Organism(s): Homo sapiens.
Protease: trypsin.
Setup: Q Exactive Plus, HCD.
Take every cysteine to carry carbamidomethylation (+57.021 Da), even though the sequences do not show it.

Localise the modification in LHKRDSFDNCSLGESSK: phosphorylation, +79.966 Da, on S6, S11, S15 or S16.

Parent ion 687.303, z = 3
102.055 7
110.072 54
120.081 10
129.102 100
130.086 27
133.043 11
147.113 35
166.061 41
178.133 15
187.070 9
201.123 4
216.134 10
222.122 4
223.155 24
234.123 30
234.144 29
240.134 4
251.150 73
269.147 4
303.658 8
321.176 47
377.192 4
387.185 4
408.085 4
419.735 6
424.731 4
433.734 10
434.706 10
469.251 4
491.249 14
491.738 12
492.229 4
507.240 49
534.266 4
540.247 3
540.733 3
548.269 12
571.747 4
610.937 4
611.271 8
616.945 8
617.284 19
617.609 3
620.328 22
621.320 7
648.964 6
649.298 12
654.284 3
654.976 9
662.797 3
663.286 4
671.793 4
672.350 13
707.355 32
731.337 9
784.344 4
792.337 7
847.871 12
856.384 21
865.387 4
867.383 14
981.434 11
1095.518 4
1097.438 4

The position is S6, as in LHKRDS(ph)FDNCSLGESSK. ion(s): y7 at 707.355, y8 at 867.383 and y9 at 981.434 | fits: S6 | does not fit: S11. Evidence: y3 at 321.176, y5 at 507.240 and y7 at 707.355. Fits S6. Does not fit S15. Supporting ion data: y3 at 321.176, y5 at 507.240 and y7 at 707.355. Fit: S6, not S16.

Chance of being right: 99%
Peak annotations: 147.113 = y1 | 234.144 = y2 | 321.176 = y3 | 507.240 = y5 | 620.328 = y6 | 707.355 = y7 | 867.383 = y8 | 981.434 = y9 | 251.150 = b2 | 129.102 = y1-H2O | 130.086 = y1-NH3 | 216.134 = y2-H2O | 792.337 = y14-H3PO4++ | 856.384 = y15-H3PO4++ | 433.734 = b7-H3PO4++ | 491.249 = b8-H3PO4++ | 548.269 = b9-H3PO4++ | 223.155 = a2 | 187.070 = internal GE | 201.123 = internal SL | 387.185 = internal SLGE | 102.055 = imm(E) | 110.072 = imm(H) | 120.081 = imm(F) | 133.043 = imm(C(cam))